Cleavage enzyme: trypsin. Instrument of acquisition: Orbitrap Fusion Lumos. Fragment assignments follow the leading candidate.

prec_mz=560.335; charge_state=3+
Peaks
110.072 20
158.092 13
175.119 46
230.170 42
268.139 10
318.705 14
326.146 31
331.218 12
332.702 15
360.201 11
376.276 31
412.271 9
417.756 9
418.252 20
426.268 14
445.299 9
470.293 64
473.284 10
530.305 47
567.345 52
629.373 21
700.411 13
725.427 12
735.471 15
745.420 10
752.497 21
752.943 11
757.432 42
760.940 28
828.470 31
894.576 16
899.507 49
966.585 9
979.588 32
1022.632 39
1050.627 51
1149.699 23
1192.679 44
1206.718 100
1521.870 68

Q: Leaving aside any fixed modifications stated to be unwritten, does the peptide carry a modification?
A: Yes. Modification(s): a TMT 6/10/11-plex tag on the N-terminus.

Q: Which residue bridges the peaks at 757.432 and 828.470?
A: Observed difference: 71.038. Matching residue: alanine (A). Residue mass: 71.037.

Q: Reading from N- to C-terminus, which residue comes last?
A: R, that is, arginine.

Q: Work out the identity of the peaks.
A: 175.119 (y1 +R); 360.201 (y3 +GQ); 473.284 (y4 +L); 530.305 (y5 +G); 629.373 (y6 +V); 700.411 (y7 +A); 757.432 (y8 +G); 828.470 (y9 +A); 899.507 (y10 +A); 1192.679 (y13 +PPV); 331.218 (b1 +[TMT6plex]-T); 426.268 (b6 2+); 979.588 (b8 +AG); 1050.627 (b9 +A); 1149.699 (b10 +V); 1206.718 (b11 +G); 752.943 (b14 2+ +LGQ); 158.092 (y1-NH3); 470.293 (b2-NH3); 567.345 (b3-NH3); 332.702 (b4-NH3 2+); 417.756 (b6-NH3 2+); 1022.632 (a9); 230.170 (cleaved tag)

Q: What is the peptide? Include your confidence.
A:
1) [TMT6plex]-TRPPVAAGAVGLGQR | 99%

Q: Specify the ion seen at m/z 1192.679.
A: The ion y13 gives the peak at m/z 1192.679; it corresponds to the last 13 residues (PPVAAGAVGLGQR), charge 1+.

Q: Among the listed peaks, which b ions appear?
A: b1, b6, b8, b9, b10, b11 and b14.